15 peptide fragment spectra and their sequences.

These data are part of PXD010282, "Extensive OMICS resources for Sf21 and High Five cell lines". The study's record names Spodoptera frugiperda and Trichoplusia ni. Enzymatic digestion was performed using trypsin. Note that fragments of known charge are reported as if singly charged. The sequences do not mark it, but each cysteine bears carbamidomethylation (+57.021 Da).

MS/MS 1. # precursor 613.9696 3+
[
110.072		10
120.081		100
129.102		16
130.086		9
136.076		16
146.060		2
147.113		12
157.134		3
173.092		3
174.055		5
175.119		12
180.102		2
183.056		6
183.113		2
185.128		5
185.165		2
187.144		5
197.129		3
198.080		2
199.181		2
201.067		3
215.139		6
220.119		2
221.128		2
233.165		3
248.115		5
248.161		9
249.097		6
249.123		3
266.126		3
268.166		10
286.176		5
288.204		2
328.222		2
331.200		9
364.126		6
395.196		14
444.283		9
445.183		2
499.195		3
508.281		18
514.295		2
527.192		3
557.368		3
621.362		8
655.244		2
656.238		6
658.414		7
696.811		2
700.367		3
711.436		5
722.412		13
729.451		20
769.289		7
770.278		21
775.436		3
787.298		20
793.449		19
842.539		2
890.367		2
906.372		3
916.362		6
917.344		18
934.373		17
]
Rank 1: QHDYENFLATLLM(ox)TK - near certain, 99%
Share of listed intensity explained: 87%
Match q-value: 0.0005
Annotation:
147.113  y1
248.161  y2
395.196  y3
508.281  y4
621.362  y5
722.412  y6
793.449  y7
266.126  b2
787.298  b6
934.373  b7
129.102  y1-H2O
130.086  y1-NH3
331.200  y3-CH4SO
444.283  y4-CH4SO
557.368  y5-CH4SO
658.414  y6-CH4SO
729.451  y7-CH4SO
775.436  y7-H2O
842.539  y8-CH4SO
248.115  b2-H2O
249.097  b2-NH3
364.126  b3-NH3
527.192  b4-NH3
655.244  b5-H2O
656.238  b5-NH3
769.289  b6-H2O
770.278  b6-NH3
916.362  b7-H2O
917.344  b7-NH3
906.372  a7
157.134  LA-CO internal
173.092  AT internal
185.128  LA internal
187.144  TL-CO internal
197.129  TL-H2O internal
215.139  TL internal
268.166  LAT-H2O internal
286.176  LAT internal
328.222  TLL internal
110.072  imm(H)
120.081  imm(F)
136.076  imm(Y)

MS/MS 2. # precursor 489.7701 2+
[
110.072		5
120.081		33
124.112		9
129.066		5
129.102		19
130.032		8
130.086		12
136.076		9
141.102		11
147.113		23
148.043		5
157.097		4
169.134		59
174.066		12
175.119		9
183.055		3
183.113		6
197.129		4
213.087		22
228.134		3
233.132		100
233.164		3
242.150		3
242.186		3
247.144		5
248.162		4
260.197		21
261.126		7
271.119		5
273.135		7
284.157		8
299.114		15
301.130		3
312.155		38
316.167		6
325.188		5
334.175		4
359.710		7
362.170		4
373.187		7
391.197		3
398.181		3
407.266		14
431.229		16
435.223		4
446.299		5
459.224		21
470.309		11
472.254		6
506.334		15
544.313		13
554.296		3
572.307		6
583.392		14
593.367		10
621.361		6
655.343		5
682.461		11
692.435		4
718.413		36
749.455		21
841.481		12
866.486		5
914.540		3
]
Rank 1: M(ox)LPDVFLK - near certain, 99%
Share of listed intensity explained: 49%
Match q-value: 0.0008
Annotation:
147.113  y1
260.197  y2
407.266  y3
506.334  y4
621.361  y5
718.413  y6
359.710  y6(2+)
261.126  b2
129.102  y1-H2O
130.086  y1-NH3
242.186  y2-H2O
197.129  b2-CH4SO
655.343  b6-CH4SO
233.132  a2
312.155  PDV internal
362.170  DVF internal
459.224  PDVF internal
572.307  PDVFL internal
120.081  imm(F)

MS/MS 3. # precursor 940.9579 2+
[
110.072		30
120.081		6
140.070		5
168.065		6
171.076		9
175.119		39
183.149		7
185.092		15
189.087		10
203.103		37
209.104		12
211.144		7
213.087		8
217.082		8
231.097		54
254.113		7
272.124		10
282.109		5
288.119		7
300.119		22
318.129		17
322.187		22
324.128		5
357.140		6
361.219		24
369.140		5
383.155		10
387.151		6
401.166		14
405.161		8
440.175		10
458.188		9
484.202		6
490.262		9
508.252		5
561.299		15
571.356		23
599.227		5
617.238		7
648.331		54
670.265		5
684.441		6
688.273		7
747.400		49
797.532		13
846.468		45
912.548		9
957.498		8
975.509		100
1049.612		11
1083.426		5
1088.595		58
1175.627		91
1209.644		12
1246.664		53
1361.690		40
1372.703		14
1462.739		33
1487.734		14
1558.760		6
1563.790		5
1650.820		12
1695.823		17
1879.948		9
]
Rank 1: TESTTDASIEVVSAESVR - near certain, 99%
Share of listed intensity explained: 71%
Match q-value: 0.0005
Annotation:
175.119  y1
361.219  y3
490.262  y4
561.299  y5
648.331  y6
747.400  y7
846.468  y8
975.509  y9
1088.595  y10
1175.627  y11
1246.664  y12
1361.690  y13
1462.739  y14
1563.790  y15
1650.820  y16
231.097  b2
318.129  b3
957.498  y9-H2O
213.087  b2-H2O
300.119  b3-H2O
401.166  b4-H2O
617.238  b6-H2O
688.273  b7-H2O
203.103  a2
171.076  ST-H2O internal
189.087  ST internal
217.082  ES internal
288.119  TDA internal
405.161  STTD internal

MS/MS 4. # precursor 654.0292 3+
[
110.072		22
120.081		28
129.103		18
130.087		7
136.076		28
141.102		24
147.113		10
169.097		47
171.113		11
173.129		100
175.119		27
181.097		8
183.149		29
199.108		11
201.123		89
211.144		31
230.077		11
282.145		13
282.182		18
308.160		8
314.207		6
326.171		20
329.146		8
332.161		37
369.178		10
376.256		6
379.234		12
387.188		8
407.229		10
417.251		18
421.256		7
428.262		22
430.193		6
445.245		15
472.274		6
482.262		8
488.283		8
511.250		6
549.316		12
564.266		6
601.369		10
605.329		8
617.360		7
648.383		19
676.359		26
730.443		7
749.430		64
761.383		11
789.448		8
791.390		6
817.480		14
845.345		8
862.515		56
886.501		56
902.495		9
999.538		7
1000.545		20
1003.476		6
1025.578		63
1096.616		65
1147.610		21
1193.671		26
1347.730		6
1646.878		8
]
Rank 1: SLLPTTSLFNPLANDTKK - near certain, 99%
Share of listed intensity explained: 35%
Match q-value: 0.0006
Protein match: Nuclear pore complex protein Nup153 (LOC118267598, A0A9R0EIW8)
Protein's organism: Spodoptera frugiperda
Annotation:
147.113  y1
376.256  y3
605.329  y5
676.359  y6
789.448  y7
886.501  y8
1000.545  y9
1147.610  y10
1347.730  y12
1646.878  y15
201.123  b2
314.207  b3
129.103  y1-H2O
130.087  y1-NH3
173.129  a2
282.182  PLA internal
387.188  PTTS internal
511.250  PLAND internal
120.081  imm(F)

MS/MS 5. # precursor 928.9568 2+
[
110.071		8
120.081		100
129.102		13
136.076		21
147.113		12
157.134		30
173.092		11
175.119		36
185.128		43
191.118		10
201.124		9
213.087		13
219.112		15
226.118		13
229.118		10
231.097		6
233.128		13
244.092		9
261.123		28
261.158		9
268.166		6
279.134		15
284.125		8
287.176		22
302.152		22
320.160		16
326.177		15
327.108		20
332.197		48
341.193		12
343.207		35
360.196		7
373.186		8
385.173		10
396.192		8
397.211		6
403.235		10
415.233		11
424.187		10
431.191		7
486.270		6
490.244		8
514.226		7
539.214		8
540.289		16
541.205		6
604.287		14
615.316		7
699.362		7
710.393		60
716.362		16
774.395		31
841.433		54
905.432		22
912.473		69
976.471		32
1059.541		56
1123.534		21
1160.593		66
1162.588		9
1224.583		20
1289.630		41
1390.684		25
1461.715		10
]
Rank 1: ALFATETFAMGLNM(ox)PAR - near certain, 99%
Share of listed intensity explained: 70%
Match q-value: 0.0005
Annotation:
175.119  y1
343.207  y3
490.244  y4
604.287  y5
774.395  y7
905.432  y8
976.471  y9
1123.534  y10
1224.583  y11
185.128  b2
332.197  b3
403.235  b4
540.289  y5-CH4SO
710.393  y7-CH4SO
841.433  y8-CH4SO
912.473  y9-CH4SO
1059.541  y10-CH4SO
1160.593  y11-CH4SO
1289.630  y12-CH4SO
1390.684  y13-CH4SO
1461.715  y14-CH4SO
486.270  b5-H2O
615.316  b6-H2O
716.362  b7-H2O
157.134  a2
302.152  MGL internal
320.160  FAT internal
120.081  imm(F)

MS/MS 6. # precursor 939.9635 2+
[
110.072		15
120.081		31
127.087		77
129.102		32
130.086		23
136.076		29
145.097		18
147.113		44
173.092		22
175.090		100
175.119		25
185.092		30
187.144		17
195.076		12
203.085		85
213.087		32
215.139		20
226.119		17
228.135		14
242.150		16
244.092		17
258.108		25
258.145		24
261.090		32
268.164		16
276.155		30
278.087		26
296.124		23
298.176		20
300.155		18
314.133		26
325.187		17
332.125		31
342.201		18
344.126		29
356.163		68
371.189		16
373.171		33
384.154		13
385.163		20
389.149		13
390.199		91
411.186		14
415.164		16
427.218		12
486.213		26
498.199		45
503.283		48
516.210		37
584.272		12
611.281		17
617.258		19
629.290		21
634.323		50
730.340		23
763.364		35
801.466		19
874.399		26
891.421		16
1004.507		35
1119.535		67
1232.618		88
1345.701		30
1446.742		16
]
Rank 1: AMETTILDLQEMINEK - near certain, 99%
Share of listed intensity explained: 60%
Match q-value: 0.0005
Annotation:
147.113  y1
276.155  y2
390.199  y3
503.283  y4
634.323  y5
763.364  y6
891.421  y7
1004.507  y8
1119.535  y9
1232.618  y10
1345.701  y11
1446.742  y12
203.085  b2
332.125  b3
129.102  y1-H2O
130.086  y1-NH3
258.145  y2-H2O
373.171  y3-NH3
874.399  y7-NH3
415.164  b4-H2O
516.210  b5-H2O
629.290  b6-H2O
175.090  a2
187.144  TI-CO internal
215.139  TI internal
228.135  IN internal
242.150  LQ internal
244.092  NE internal
258.108  QE internal
261.090  ME internal
342.201  ILD internal
371.189  LQE internal
389.149  QEM internal

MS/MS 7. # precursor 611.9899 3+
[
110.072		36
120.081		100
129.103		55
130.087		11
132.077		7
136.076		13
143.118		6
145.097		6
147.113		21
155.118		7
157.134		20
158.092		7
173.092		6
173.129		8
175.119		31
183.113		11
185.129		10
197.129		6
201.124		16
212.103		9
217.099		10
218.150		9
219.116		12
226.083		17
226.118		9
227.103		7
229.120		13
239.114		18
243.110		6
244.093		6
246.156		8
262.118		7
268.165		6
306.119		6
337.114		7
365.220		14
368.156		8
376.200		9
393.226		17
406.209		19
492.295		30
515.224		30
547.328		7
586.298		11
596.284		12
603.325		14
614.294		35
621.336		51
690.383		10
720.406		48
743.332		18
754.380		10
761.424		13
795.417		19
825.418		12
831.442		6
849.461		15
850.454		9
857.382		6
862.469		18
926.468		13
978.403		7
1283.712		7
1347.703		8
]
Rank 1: FNKPPPNITAEM(ox)LFAK - near certain, 99%
Share of listed intensity explained: 37%
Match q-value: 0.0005
Annotation:
147.113  y1
218.150  y2
365.220  y3
183.113  y3(2+)
754.380  y6
825.418  y7
926.468  y8
1347.703  y12
262.118  b2
795.417  b7
129.103  y1-H2O
130.087  y1-NH3
201.124  y2-NH3
690.383  y6-CH4SO
761.424  y7-CH4SO
862.469  y8-CH4SO
406.209  PPPN internal
120.081  imm(F)

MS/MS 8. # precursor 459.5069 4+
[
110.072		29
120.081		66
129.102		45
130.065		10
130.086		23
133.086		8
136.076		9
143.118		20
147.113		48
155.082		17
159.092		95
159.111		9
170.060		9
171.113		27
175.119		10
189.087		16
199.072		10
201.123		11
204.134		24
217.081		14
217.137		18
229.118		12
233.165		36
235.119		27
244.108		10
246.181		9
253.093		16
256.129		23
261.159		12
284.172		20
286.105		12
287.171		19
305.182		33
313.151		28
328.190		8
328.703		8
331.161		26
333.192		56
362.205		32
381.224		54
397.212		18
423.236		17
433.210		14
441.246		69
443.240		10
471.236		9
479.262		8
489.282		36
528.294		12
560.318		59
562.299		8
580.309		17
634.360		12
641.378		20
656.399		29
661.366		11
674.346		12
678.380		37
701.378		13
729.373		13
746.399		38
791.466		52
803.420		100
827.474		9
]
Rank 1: LIHDTVIDTSVLFPHK - near certain, 99%
Share of listed intensity explained: 23%
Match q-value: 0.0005
Annotation:
147.113  y1
284.172  y2
381.224  y3
528.294  y4
641.378  y5
827.474  y7
479.262  b4
580.309  b5
129.102  y1-H2O
130.086  y1-NH3
562.299  b5-H2O
661.366  b6-H2O
110.072  imm(H)
120.081  imm(F)

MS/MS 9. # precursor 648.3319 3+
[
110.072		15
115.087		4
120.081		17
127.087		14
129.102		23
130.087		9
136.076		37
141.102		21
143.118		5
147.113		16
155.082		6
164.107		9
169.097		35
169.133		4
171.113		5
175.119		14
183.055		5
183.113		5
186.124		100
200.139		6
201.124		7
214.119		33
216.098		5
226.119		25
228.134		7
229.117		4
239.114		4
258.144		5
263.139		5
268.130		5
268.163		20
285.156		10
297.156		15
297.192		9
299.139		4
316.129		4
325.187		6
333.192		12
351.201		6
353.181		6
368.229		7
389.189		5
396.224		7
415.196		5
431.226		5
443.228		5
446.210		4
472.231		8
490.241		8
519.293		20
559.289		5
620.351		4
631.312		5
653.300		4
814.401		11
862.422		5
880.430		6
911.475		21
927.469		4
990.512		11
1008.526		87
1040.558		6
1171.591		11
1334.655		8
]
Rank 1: NVAGPAVYYPPGHTPFQK - near certain, 99%
Share of listed intensity explained: 76%
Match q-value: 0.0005
Annotation:
147.113  y1
519.293  y4
911.475  y8
1008.526  y9
1171.591  y10
1334.655  y11
214.119  b2
285.156  b3
129.102  y1-H2O
130.087  y1-NH3
258.144  y2-NH3
990.512  y9-H2O
268.130  b3-NH3
186.124  a2
127.087  GP-CO internal
141.102  PA-CO internal
143.118  VA-CO internal
155.082  GP internal
169.097  PA internal
171.113  VA internal
226.119  AGP internal
228.134  VAG internal
239.114  HT internal
263.139  VY internal
268.163  PAV internal
297.156  AGPA internal
325.187  VAGP internal
415.196  YPPG internal
431.226  PAVY internal
490.241  PPGHT internal
110.072  imm(H)
120.081  imm(F)
136.076  imm(Y)

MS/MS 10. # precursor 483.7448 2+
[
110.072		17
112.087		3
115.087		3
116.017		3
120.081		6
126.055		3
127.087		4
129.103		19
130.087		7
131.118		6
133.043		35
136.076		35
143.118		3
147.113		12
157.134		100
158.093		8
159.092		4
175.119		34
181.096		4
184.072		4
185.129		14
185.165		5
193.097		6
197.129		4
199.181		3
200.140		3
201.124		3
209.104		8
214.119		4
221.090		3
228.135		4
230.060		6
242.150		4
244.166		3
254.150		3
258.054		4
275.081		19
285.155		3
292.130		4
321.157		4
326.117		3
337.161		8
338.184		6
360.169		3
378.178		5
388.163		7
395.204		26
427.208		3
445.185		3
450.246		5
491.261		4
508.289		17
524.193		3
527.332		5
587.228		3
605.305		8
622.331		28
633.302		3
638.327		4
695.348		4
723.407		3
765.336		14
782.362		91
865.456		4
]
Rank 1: AICNLGYR - near certain, 99%
Share of listed intensity explained: 71%
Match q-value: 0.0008
Annotation:
175.119  y1
338.184  y2
395.204  y3
508.289  y4
622.331  y5
782.362  y6
185.129  b2
158.093  y1-NH3
321.157  y2-NH3
378.178  y3-NH3
491.261  y4-NH3
605.305  y5-NH3
765.336  y6-NH3
157.134  a2
193.097  GY-CO internal
200.140  NL-CO internal
221.090  GY internal
228.135  NL internal
275.081  CN internal
285.155  NLG internal
388.163  ICN internal
445.185  CNLG internal
112.087  imm(R-NH3)
133.043  imm(C(cam))
136.076  imm(Y)

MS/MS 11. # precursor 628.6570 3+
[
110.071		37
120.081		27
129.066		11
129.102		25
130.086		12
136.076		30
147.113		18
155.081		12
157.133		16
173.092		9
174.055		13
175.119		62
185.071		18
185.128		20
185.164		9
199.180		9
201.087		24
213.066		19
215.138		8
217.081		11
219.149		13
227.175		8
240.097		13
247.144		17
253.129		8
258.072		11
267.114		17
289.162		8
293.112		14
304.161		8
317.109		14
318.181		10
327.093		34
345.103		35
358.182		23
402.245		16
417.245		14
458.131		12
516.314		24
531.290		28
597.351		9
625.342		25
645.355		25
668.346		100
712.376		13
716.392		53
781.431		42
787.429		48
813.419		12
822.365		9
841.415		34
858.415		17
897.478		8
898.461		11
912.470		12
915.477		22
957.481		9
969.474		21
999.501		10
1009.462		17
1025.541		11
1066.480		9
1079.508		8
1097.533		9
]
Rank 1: SNRPGLSEQQAAEVLER - near certain, 99%
Share of listed intensity explained: 32%
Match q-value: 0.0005
Protein match: SFRICE_013382 (SFRICE_013382, A0A2H1VTD8)
Protein's organism: Spodoptera frugiperda
Annotation:
175.119  y1
304.161  y2
417.245  y3
516.314  y4
645.355  y5
716.392  y6
787.429  y7
358.182  b3
625.342  b6
712.376  b7
841.415  b8
969.474  b9
1097.533  b10
897.478  y8-H2O
898.461  y8-NH3
1025.541  y9-H2O
813.419  a8

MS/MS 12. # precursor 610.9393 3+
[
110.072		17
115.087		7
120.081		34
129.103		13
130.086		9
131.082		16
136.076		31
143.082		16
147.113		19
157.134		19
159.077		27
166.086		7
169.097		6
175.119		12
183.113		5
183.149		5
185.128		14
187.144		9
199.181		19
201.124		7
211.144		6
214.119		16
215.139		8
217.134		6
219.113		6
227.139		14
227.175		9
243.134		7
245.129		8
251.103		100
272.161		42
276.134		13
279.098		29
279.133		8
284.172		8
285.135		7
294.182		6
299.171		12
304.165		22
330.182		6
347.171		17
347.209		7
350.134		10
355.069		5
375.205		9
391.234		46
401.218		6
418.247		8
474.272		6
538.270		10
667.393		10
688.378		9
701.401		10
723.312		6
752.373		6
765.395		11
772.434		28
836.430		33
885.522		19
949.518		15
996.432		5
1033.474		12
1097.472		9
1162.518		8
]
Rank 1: DYAAALETCLM(ox)EYHK - near certain, 99%
Share of listed intensity explained: 31%
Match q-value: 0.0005
Annotation:
147.113  y1
284.172  y2
723.312  y5
996.432  y7
1097.472  y8
279.098  b2
350.134  b3
129.103  y1-H2O
130.086  y1-NH3
1033.474  y8-CH4SO
1162.518  y9-CH4SO
251.103  a2
214.119  AAA internal
110.072  imm(H)
136.076  imm(Y)

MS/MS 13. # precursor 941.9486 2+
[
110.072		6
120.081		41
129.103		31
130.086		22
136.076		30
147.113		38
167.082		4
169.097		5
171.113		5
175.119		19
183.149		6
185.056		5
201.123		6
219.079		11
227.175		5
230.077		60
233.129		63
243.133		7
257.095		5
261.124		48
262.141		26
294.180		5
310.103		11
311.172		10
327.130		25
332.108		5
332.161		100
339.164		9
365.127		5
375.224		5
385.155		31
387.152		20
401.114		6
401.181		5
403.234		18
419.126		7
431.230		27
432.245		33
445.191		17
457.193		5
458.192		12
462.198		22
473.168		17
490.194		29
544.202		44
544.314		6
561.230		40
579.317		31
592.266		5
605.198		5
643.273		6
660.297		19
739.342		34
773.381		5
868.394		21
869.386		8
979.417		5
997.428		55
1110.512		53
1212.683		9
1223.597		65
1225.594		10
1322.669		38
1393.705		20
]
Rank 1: DNPYAVLIEECFGLDK - near certain, 99%
Share of listed intensity explained: 82%
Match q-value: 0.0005
Annotation:
147.113  y1
262.141  y2
375.224  y3
432.245  y4
579.317  y5
739.342  y6
868.394  y7
997.428  y8
1110.512  y9
1223.597  y10
1322.669  y11
1393.705  y12
230.077  b2
327.130  b3
490.194  b4
561.230  b5
660.297  b6
773.381  b7
129.103  y1-H2O
130.086  y1-NH3
979.417  y8-H2O
310.103  b3-NH3
473.168  b4-NH3
544.202  b5-NH3
643.273  b6-NH3
462.198  a4
171.113  AV internal
227.175  LI internal
233.129  PY-CO internal
243.133  IE internal
261.124  PY internal
332.161  PYA internal
365.127  CFG internal
401.114  EEC-H2O internal
419.126  EEC internal
431.230  PYAV internal
544.314  PYAVL internal
120.081  imm(F)
136.076  imm(Y)

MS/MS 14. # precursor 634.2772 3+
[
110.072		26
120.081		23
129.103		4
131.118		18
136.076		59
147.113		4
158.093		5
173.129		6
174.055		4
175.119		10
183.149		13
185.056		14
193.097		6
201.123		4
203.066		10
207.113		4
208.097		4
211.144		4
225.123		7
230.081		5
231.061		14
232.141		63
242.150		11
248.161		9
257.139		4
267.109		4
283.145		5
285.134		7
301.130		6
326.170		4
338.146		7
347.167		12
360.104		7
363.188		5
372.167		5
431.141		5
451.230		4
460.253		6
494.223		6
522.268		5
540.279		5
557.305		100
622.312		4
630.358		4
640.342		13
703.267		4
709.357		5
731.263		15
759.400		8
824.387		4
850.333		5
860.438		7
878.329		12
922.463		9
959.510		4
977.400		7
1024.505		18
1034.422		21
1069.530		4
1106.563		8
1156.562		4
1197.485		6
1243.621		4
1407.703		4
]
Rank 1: DDEAYHFVGYM(ox)PIDGR - near certain, 99%
Share of listed intensity explained: 70%
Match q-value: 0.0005
Annotation:
175.119  y1
232.141  y2
347.167  y3
460.253  y4
557.305  y5
231.061  b2
360.104  b3
431.141  b4
731.263  b6
878.329  b7
977.400  b8
1034.422  b9
1197.485  b10
158.093  y1-NH3
540.279  y5-NH3
640.342  y6-CH4SO
1106.563  y10-CH4SO
1243.621  y11-CH4SO
203.066  a2
703.267  a6
850.333  a7
183.149  PI-CO internal
211.144  PI internal
257.139  HF-CO internal
285.134  HF internal
301.130  YH internal
326.170  PID internal
372.167  AYH internal
110.072  imm(H)
120.081  imm(F)
136.076  imm(Y)

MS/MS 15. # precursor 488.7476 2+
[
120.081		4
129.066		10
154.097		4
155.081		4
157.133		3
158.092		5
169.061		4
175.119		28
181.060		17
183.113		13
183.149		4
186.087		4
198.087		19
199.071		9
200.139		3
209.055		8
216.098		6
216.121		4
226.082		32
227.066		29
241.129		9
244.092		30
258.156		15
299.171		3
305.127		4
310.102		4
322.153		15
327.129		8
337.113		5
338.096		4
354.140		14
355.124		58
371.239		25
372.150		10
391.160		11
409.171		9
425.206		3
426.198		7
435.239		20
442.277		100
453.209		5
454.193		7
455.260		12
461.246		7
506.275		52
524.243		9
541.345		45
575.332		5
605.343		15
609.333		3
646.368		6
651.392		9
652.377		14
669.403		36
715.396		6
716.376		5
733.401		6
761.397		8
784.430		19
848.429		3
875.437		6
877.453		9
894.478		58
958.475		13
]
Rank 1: QDQVAIM(ox)R - near certain, 99%
Share of listed intensity explained: 65%
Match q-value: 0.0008
Annotation:
175.119  y1
322.153  y2
435.239  y3
506.275  y4
605.343  y5
733.401  y6
848.429  y7
244.092  b2
372.150  b3
158.092  y1-NH3
258.156  y2-CH4SO
305.127  y2-NH3
371.239  y3-CH4SO
442.277  y4-CH4SO
541.345  y5-CH4SO
669.403  y6-CH4SO
716.376  y6-NH3
784.430  y7-CH4SO
226.082  b2-H2O
227.066  b2-NH3
354.140  b3-H2O
355.124  b3-NH3
453.209  b4-H2O
454.193  b4-NH3
524.243  b5-H2O
216.098  a2
299.171  QVA internal